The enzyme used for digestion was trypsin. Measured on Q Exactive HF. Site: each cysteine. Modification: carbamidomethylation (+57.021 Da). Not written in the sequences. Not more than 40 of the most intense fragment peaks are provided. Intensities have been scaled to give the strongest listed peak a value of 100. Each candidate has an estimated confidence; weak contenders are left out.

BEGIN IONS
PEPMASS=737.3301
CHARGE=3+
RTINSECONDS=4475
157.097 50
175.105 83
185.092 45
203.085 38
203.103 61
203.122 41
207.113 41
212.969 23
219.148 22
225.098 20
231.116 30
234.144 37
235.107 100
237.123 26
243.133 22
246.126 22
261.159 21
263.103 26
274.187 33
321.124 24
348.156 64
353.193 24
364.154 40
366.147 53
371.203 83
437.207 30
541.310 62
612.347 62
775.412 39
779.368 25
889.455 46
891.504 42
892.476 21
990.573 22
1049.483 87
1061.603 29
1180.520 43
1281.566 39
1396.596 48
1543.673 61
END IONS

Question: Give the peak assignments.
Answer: 234.144 (y2), 371.203 (y3), 541.310 (y5), 612.347 (y6), 775.412 (y7), 889.455 (y8), 1049.483 (y9), 1180.520 (y10), 1281.566 (y11), 1396.596 (y12), 1543.673 (y13), 203.103 (b2), 437.207 (b4), 353.193 (y3-H2O), 185.092 (b2-H2O), 348.156 (b3-H2O), 175.105 (a2), 203.085 (int AM), 203.122 (int MV-CO), 207.113 (int YA-CO), 225.098 (int HS), 231.116 (int MV), 235.107 (int YA), 263.103 (int FD), 366.147 (int YAM)

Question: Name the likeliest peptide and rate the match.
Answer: TTYAMVFDTMCNYAGLHSK
Certainty: very high, 99%